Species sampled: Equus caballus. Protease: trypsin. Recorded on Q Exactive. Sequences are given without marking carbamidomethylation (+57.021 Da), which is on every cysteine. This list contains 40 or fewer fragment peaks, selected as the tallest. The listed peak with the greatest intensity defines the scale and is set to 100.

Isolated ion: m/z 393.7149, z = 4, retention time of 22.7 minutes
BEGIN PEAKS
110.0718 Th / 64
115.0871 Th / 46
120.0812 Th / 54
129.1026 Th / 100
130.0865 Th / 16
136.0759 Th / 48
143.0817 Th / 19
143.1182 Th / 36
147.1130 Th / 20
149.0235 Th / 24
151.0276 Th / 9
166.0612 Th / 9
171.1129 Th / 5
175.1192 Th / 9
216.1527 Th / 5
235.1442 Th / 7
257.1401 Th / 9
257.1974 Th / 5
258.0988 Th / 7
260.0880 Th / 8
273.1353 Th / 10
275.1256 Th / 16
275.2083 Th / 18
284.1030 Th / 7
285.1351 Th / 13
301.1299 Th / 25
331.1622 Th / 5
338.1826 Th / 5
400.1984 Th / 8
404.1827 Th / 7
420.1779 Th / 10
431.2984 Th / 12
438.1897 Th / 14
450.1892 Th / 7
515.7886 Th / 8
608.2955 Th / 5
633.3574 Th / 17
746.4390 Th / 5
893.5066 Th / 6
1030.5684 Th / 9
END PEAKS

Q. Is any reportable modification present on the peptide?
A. No, there is none to report.

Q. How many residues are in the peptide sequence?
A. It contains 14 residues.

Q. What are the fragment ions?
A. H immonium at 110.0718; a2 at 115.0871; F immonium at 120.0812; y1-H2O at 129.1026; y1-NH3 at 130.0865; Y immonium at 136.0759; b2 at 143.0817; internal-AV-CO at 143.1182; y1 at 147.1130; internal-AV at 171.1129; y4++ at 216.1527; internal-HF-CO at 257.1401; y2-H2O at 257.1974; internal-SDG at 260.0880; internal-YH-CO at 273.1353; internal-HH at 275.1256; y2 at 275.2083; internal-HF at 285.1351; internal-YH at 301.1299; b6-H2O++ at 331.1622; internal-VYH at 400.1984; y4 at 431.2984; internal-YHH at 438.1897; y9++ at 515.7886; y6 at 633.3574; y7 at 746.4390; y8 at 893.5066; y9 at 1030.5684

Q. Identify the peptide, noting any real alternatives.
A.
1. AAVYHHFISDGVKK | 99%

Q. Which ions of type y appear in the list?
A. y1, y2, y4, y6, y7, y8 and y9.

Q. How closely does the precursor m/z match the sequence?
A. The computed m/z is 393.7137; the error is therefore +3.1 ppm.